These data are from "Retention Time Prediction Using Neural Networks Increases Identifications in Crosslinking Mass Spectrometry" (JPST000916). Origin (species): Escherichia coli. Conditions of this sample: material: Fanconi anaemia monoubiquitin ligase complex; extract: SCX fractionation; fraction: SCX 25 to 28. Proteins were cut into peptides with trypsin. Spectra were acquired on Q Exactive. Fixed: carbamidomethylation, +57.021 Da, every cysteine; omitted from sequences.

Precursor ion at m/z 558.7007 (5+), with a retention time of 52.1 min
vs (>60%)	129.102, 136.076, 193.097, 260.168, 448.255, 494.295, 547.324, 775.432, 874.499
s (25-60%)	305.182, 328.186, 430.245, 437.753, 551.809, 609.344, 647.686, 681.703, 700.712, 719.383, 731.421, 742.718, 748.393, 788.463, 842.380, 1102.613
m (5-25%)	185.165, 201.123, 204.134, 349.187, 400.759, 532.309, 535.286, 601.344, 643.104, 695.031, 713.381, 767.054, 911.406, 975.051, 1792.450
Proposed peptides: {"GYKVVSGGTDNHLFLVDLVDKNLTGK": "99%"}
Formula: C125H201N33O39
Protein match: Serine hydroxymethyltransferase (glyA, Q8XA55)
Measured neutral mass: 2788.467 Da
Order not fixed by the main ion series: G1-K3, N11-L13, F14-L15, D20-K21, N22-L23, G25-K26
What each peak is: 204.13 (y(2)) | 305.18 (y(3)) | 532.31 (y(5)) | 775.43 (y(7)) | 874.50 (y(8)) | 437.75 (y(8)^2+) | 494.30 (y(9)^2+) | 1102.61 (y(10)) | 551.81 (y(10)^2+) | 601.34 (y(11)^2+) | 731.42 (y(13)^2+) | 609.34 (y(16)^3+) | 647.69 (y(17)^3+) | 719.38 (y(20)^3+) | 349.19 (b(3)) | 448.26 (b(4)) | 547.32 (b(5)) | 748.39 (b(8)) | 129.10 (y(1)-H2O) | 201.12 (y(4)-NH3^2+) | 430.25 (b(4)-H2O) | 193.10 (a(2)) | 328.19 (internal-LVD) | 136.08 (Imm-Y)